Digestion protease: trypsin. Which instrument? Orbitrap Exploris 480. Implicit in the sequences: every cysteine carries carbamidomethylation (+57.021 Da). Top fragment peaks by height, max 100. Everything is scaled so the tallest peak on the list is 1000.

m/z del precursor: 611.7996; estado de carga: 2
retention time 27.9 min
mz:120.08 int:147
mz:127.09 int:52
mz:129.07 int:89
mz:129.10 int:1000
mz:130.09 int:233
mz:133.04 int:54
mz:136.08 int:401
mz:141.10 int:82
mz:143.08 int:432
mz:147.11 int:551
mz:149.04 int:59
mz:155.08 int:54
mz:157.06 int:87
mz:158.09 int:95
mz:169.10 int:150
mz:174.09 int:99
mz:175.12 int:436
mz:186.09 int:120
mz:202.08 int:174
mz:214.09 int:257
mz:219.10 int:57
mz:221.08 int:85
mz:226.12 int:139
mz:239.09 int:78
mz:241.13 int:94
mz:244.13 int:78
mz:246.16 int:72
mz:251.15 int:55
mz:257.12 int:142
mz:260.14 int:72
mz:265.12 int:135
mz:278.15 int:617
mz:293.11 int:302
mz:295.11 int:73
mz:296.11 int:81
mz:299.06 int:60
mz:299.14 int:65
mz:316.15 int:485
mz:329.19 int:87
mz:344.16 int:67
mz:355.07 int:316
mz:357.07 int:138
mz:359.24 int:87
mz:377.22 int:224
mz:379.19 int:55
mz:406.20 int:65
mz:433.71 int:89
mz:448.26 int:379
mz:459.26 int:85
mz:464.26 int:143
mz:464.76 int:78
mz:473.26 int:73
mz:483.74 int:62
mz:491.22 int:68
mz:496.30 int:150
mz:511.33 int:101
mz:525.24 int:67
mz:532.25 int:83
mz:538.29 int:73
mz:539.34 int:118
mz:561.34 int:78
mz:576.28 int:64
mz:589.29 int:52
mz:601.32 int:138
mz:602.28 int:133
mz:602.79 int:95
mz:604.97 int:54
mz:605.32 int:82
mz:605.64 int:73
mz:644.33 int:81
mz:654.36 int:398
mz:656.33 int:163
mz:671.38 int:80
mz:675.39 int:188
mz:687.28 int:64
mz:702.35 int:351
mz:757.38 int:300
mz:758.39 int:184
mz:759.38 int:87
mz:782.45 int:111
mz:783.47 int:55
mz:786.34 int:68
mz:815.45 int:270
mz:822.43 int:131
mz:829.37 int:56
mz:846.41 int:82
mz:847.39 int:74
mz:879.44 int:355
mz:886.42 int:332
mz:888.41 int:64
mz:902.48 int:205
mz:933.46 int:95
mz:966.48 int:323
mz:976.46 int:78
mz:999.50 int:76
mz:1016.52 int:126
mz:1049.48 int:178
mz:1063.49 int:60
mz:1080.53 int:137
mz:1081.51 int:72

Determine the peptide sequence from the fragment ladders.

The neutral mass calculated from the precursor m/z 611.7996 and charge 2+ is 1221.585 Da.

y-ion series, C-terminus onward, starting at 19.018 (water plus a proton):
y1 147.11: +128.09 = K
y2 278.15: +131.04 = M
y3 377.22: +99.07 = V
y4 448.26: +71.04 = A
y5 561.34: +113.08 = L/I
y6 675.39: +114.05 = N
y7 822.43: +147.04 = M(+15.99)
y8 879.44: +57.01 = G
y9 966.48: +87.04 = S
y10 1080.53: +114.05 = N
MH+ - last y ion: 142.06 = a mass that would fit A + A

b series, read from the N-terminus, starting from a proton (1.007):
b2 143.08: +142.07 = a mass that would fit A + A
b3 257.12: +114.04 = N
b4 344.16: +87.04 = S

Reading, N- to C-terminus: <gap 142.07>NSGM(+15.99)NLAVMK (unresolved stretches are given as masses). L is written for L/I.

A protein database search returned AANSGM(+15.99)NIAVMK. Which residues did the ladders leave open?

The gap of 142.07 is AA, calculated 142.074.
Whole peptide: calculated 1221.585 Da, measured 1221.585.

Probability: 0.99
Peak labels:
129.10,y(1)-18
130.09,y(1)-17
143.08,b(2)
147.11,y(1)
257.12,b(3)
260.14,y(2)-18
278.15,y(2)
344.16,b(4)
377.22,y(3)
448.26,y(4)
483.74,y(9)^2
532.25,y(10)-17^2
561.34,y(5)
576.28,y(11)^2
675.39,y(6)
822.43,y(7)
879.44,y(8)
902.48,y(9)-64
966.48,y(9)
1016.52,y(10)-64
1063.49,y(10)-17
1080.53,y(10)